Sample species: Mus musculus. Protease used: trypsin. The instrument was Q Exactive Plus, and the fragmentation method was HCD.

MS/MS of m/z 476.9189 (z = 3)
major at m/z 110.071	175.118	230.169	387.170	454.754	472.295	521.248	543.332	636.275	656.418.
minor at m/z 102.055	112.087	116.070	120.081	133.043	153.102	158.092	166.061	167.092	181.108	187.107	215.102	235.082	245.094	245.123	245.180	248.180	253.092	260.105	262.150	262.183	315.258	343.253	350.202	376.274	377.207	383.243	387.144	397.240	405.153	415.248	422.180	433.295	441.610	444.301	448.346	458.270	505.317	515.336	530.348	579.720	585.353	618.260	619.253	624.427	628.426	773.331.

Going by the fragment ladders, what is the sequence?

Taking the precursor at m/z 476.9189 with its charge of 3+, we get a neutral mass of 1427.735 Da.

y ladder, starting at 19.018 for water plus a proton, read from the C-terminus:
y1 175.118: +156.100 = R
y2 262.150: +87.032 = S
y3 422.180: +160.030 = C(+57.02)
y4 521.248: +99.068 = V
y5 636.275: +115.027 = D
y6 773.331: +137.056 = H
MH+ minus the last y ion: 655.41 = a stretch of undetermined residues

b-ion series, N-terminus onward, starting at 1.007 (a proton):
b1 343.253: +342.246 = L/I with the terminal +229.16
b2 472.295: +129.042 = E
b3 543.332: +71.037 = A
b4 656.418: +113.086 = L/I

Peptide matched to the spectrum: [+229.1629]-LEALHDVC[+57.0215]SR, computed mass 1427.739 Da. These steps cannot tell L from I.

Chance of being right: 99%
Marked peaks:
102.055,E immonium
110.071,H immonium
112.087,R-NH3 immonium
133.043,C(cam) immonium
158.092,y1-NH3
175.118,y1
187.107,internal DV-CO
215.102,internal DV
230.169,cleaved tag
245.123,y2-NH3
253.092,internal HD
260.105,internal VC[+57.0215]
262.150,y2
315.258,a1
343.253,b1
387.170,y6++
397.240,b5++
405.153,y3-NH3
422.180,y3
444.301,a2
454.754,b6++
472.295,b2
515.336,a3
521.248,y4
543.332,b3
618.260,y5-H2O
619.253,y5-NH3
636.275,y5
656.418,b4
773.331,y6